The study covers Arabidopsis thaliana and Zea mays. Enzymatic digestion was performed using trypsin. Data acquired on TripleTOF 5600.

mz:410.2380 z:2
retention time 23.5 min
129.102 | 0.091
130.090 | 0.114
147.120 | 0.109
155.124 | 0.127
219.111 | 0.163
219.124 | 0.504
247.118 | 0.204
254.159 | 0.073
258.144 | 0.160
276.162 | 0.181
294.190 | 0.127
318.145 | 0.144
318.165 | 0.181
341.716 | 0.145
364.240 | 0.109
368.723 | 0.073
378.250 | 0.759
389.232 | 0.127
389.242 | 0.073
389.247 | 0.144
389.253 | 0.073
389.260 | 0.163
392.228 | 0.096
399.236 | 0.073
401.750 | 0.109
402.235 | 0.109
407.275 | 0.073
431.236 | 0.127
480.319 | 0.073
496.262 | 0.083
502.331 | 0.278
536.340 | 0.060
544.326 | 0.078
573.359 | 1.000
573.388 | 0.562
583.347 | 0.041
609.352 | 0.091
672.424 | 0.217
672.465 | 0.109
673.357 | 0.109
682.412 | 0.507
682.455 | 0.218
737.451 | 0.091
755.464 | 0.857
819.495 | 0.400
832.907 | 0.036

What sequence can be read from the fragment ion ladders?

With m/z 410.2380 and charge 2+, the precursor has a neutral mass of 818.461 Da.

Stepping through the y ions from the C-terminus, beginning from water plus a proton (19.018):
y2 276.162: +257.144 = maybe E + K, or R + T; order not shown
y3 389.242: +113.080 = L/I
y4 502.331: +113.089 = L/I
y5 573.359: +71.028 = A
y6 672.424: +99.065 = V
From the last y ion up to MH+: 147.04 = M(+15.99)

The b-ion series, read from the N-terminus, with a start of 1.007 (one proton):
b2 247.118: +246.111 = maybe M(+15.99) + V; order not shown
b3 318.145: +71.027 = A
b4 431.236: +113.091 = L/I
b5 544.326: +113.090 = L/I
b6 673.357: +129.031 = E
Step from the last b ion to MH+ less water: 128.10 = K

The peptide in the match is M[Oxidation]VAILEK, at 818.457 Da by calculation. The steps do not tell L from I, so the letters chosen there are not shown by the ladders.

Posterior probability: 99%
Fragment assignments: y2+ = 276.162, y3+ = 389.242, y4+ = 502.331, y5+ = 573.359, y6+ = 672.424, b2+ = 247.118, b3+ = 318.145, b4+ = 431.236, b5+ = 544.326, b6+ = 673.357, y1-H2O+ = 129.102, y1-NH3+ = 130.090, y2-H2O+ = 258.144, b5-CH4SO+ = 480.319, a2+ = 219.111